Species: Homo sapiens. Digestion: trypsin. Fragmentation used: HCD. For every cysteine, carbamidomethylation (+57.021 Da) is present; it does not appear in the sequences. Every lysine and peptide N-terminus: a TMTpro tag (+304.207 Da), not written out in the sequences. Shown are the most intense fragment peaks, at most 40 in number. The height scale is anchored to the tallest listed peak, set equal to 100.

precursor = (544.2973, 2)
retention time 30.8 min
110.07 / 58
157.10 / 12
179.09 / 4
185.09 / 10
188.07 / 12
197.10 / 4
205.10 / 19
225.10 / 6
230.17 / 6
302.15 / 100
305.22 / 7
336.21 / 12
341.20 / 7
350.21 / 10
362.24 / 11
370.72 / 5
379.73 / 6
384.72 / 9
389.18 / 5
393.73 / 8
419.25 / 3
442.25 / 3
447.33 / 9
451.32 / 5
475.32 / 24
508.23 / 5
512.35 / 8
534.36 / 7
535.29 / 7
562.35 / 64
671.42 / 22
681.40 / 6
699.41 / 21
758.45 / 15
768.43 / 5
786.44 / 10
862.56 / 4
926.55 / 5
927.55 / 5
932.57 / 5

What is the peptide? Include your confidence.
{"GLSHSPW": "almost certain, 99%"}

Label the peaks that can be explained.
imm. H at 110.07 | internal SP-CO at 157.10 | internal SP at 185.09 | internal SH-CO at 197.10 | y1 at 205.10 | internal SH at 225.10 | y2 at 302.15 | cleaved tag at 305.22 | b4-H2O++ at 341.20 | b4++ at 350.21 | b1 at 362.24 | b5-H2O++ at 384.72 | y3 at 389.18 | b5++ at 393.73 | b6++ at 442.25 | a2 at 447.33 | b2 at 475.32 | y4-H2O at 508.23 | a3 at 534.36 | prec-H2O++ at 535.29 | b3 at 562.35 | a4 at 671.42 | b4-H2O at 681.40 | b4 at 699.41 | a5 at 758.45 | b5-H2O at 768.43 | b5 at 786.44

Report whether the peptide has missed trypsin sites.
No, none.

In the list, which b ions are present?
b1, b2, b3, b4, b5 and b6.

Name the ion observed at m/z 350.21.
Peak m/z 350.21 -> b4++: the first 4 residues (GLSH), charge 2+.